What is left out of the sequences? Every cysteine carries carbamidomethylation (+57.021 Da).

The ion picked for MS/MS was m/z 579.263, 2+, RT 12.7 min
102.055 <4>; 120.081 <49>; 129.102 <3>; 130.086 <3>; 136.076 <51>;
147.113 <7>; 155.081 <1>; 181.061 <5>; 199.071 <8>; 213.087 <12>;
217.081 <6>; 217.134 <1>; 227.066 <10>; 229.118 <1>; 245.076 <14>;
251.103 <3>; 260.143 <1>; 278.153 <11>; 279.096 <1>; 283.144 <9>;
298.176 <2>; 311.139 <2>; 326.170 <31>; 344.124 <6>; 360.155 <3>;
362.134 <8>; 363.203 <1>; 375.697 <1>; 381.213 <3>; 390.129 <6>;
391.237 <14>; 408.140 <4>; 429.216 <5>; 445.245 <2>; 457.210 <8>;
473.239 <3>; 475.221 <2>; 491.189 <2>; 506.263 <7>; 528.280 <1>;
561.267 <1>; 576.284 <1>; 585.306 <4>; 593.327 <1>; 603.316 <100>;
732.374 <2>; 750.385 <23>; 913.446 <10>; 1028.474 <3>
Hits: {"EDYFPDLMK": "99%"}
Mods: none; Elemental formula: C53H76N10O17S; Calculated monoisotopic mass: 1156.5111 Da; Explained intensity: 89%; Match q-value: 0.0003; Neutral mass: 1156.511 Da
Fragment ions:
102.055 a1
120.081 immonium F
129.102 y1-H2O
130.086 y1-NH3
136.076 immonium Y
147.113 y1
213.087 internal PD
217.081 a2
227.066 b2-H2O
229.118 internal DL
245.076 b2
251.103 internal DY-CO
260.143 y2-H2O
278.153 y2
279.096 internal DY
283.144 internal YF-CO
311.139 internal YF
326.170 internal PDL
360.155 internal FPD
375.697 y6²⁺
390.129 b3-H2O
391.237 y3
408.140 b3
457.210 internal PDLM
473.239 internal FPDL
506.263 y4
585.306 y5-H2O
603.316 y5
732.374 y6-H2O
750.385 y6
913.446 y7
1028.474 y8

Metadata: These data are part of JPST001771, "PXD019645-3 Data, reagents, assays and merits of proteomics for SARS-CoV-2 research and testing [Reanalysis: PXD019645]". Recorded for this sample: material: cells. The digest was prepared with trypsin. Acquisition was done on Orbitrap Fusion Lumos.